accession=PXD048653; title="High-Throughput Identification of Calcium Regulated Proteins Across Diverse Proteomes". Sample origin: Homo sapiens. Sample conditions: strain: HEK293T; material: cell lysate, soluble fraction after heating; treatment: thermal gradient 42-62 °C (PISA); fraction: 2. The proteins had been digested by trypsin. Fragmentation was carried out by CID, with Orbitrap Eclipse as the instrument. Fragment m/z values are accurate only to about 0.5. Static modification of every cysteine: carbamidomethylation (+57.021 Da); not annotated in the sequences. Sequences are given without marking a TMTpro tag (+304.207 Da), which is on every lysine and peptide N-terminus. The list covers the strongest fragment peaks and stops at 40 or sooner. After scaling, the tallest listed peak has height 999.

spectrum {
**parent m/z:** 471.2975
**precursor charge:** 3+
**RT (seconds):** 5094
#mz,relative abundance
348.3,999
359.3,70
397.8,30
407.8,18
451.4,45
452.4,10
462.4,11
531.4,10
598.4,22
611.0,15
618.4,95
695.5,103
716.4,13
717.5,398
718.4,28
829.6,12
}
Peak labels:
y3++ 348.3
b4++ 359.3
y4++ 397.8
y1 451.4
y1 isotope 452.4
y2 598.4
b3 618.4
y3 695.5
b4 717.5
b4 isotope 718.4
Assignment: EALVPFK
Est. probability: 99%
Mods: only the fixed ones
Chemical formula: C55[13C]14H112N10[15N]4O16
Monoisotopic mass: 1410.8732 Da
Intensity explained: 96%
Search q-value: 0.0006
Protein: Protein MON2 homolog (MON2, Q7Z3U7)
Protein's organism: Homo sapiens
Neutral mass: 1410.871 Da
Residues whose order the peaks leave open: E1-L3